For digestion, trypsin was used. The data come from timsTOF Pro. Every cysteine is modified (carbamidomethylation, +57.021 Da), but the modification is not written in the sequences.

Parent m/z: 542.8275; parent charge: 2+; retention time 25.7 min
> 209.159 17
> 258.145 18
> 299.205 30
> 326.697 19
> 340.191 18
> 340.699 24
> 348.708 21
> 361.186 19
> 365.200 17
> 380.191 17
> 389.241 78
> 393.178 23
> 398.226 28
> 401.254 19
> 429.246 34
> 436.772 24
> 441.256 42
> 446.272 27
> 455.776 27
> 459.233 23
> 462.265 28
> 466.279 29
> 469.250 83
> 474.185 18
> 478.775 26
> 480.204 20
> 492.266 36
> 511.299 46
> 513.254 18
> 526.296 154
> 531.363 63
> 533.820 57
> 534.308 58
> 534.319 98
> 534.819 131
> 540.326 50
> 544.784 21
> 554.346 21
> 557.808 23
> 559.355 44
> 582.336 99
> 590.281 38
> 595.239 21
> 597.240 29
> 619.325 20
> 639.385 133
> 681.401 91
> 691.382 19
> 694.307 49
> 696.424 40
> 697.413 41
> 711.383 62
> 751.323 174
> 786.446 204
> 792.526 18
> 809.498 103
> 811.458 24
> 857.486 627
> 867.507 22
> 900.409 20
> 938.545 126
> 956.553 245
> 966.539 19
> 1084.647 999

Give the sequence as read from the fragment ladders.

The precursor, m/z 542.8275 with charge state 2+, has neutral mass 1083.640 Da.

y series, read from the C-terminus, beginning at water plus a proton (19.018):
y? 389.241: +370.223 = an open gap
y? 526.296: +137.055 = H
y? 639.385: +113.089 = L/I
y? 786.446: +147.061 = F
y? 857.486: +71.040 = A
y? 956.553: +99.067 = V
Interval from the last y ion to the full peptide (MH+): 128.09 = K

b series, N-terminal end first, starting from the mass of a proton (1.007):
b? 299.205: +298.198 = an open gap
b? 446.272: +147.067 = F
b? 559.355: +113.083 = L/I
b? 696.424: +137.069 = H
b? 809.498: +113.074 = L/I
b? 938.545: +129.047 = E
Step from the last b ion to MH+ less water: 128.09 = K

The assignment is KVAFLHLEK, and calculation gives its mass as 1083.644 Da. The masses do not tell L from I, so that choice is not read from the ladders.

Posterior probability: 0.99
Peak identities: {"389.24": "y3 +LEK", "526.30": "y4 +H", "639.39": "y5 +L", "786.45": "y6 +F", "857.49": "y7 +A", "429.25": "y7²⁺", "956.55": "y8 +V", "478.78": "y8²⁺", "299.21": "b3 +KVA", "446.27": "b4 +F", "559.36": "b5 +L", "696.42": "b6 +H", "348.71": "b6²⁺", "809.50": "b7 +L", "938.55": "b8 +E", "258.15": "y2-H2O", "531.36": "a5", "533.82": "precursor-H2O²⁺", "534.32": "precursor-NH3²⁺", "1084.65": "precursor", "380.19": "int. HLE", "469.25": "int. AFLH", "511.30": "int. FLHL"}